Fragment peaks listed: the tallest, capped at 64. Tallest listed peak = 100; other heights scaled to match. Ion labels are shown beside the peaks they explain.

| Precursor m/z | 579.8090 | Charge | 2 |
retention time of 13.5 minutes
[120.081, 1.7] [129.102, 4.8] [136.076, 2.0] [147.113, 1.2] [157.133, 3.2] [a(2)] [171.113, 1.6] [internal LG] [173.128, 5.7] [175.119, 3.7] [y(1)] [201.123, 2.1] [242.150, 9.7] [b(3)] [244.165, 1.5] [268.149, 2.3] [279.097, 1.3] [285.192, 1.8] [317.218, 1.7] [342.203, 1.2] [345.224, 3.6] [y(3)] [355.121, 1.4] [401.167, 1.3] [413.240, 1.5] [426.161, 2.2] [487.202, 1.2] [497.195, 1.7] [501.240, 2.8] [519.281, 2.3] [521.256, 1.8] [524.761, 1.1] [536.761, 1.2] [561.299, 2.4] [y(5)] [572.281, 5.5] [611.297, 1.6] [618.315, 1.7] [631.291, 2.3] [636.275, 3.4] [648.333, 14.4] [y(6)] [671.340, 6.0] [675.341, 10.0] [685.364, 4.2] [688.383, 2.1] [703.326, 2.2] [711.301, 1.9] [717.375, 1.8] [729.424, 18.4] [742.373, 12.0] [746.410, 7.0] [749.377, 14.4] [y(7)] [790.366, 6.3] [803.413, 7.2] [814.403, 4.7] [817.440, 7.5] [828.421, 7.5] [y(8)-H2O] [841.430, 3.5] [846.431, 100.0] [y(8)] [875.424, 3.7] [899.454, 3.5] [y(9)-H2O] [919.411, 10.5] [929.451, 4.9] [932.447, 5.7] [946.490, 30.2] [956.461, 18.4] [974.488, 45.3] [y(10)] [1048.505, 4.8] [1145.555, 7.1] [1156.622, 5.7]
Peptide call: ALGAPTSTDAVR, probability 99%
Modified residues: none; Elemental formula: C48H83N15O18; Calculated mass: 1157.6041 Da; Precursor mass error: -0.5 ppm; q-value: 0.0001; Precursor neutral mass: 1157.603 Da; Residues whose order the peaks leave open: A1-L2, T8-D9, A10-V11

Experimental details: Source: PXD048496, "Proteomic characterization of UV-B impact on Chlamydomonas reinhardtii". The origin of the sample is Chlamydomonas reinhardtii. Experimental condition: material: cells, membrane-enriched pellet; treatment: control (UV-B blocked); time: 16 h; medium: High Salt Medium. Protein digestion was performed with trypsin. The instrument was Q Exactive HF.